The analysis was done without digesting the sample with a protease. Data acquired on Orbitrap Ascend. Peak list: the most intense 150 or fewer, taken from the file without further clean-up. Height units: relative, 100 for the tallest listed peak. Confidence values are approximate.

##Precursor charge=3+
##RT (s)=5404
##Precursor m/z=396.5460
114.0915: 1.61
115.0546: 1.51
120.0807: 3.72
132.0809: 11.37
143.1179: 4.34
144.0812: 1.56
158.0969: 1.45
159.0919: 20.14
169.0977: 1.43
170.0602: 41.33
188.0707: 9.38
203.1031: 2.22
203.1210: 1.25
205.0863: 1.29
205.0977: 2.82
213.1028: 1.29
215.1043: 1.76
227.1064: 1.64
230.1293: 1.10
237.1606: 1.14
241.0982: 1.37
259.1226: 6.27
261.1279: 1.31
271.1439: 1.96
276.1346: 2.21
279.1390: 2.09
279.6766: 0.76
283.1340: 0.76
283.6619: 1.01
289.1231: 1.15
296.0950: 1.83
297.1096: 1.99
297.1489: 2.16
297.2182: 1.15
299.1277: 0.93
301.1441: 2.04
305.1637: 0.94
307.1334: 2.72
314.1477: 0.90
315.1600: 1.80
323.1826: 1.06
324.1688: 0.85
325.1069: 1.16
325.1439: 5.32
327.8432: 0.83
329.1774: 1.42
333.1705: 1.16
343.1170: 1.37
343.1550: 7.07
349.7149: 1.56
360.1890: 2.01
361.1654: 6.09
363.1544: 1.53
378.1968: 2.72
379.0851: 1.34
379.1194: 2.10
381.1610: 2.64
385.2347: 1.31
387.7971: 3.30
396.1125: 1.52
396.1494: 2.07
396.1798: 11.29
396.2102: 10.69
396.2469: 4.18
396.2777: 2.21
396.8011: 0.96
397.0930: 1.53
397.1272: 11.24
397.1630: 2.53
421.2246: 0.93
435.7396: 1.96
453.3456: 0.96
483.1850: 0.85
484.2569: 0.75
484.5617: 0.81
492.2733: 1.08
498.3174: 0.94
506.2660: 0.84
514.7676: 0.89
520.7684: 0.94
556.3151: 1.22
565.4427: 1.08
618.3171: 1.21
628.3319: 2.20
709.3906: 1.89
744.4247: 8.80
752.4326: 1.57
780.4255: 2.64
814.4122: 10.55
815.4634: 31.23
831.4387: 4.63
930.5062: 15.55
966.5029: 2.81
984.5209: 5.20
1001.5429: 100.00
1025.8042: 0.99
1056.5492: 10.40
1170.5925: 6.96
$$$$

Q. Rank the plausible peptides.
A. WAVGRRWAW
Reliability: confident
Not ruled out: none in contention

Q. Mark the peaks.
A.
205.10  y1
276.13  y2
618.32  y4
831.44  y6
930.51  y7
1001.54  y8
492.27  b8^2+
814.41  y6-NH3
984.52  y8-NH3
709.39  b6-NH3
966.50  b8-NH3
230.13  a2
556.32  int. GRRW
159.09  imm W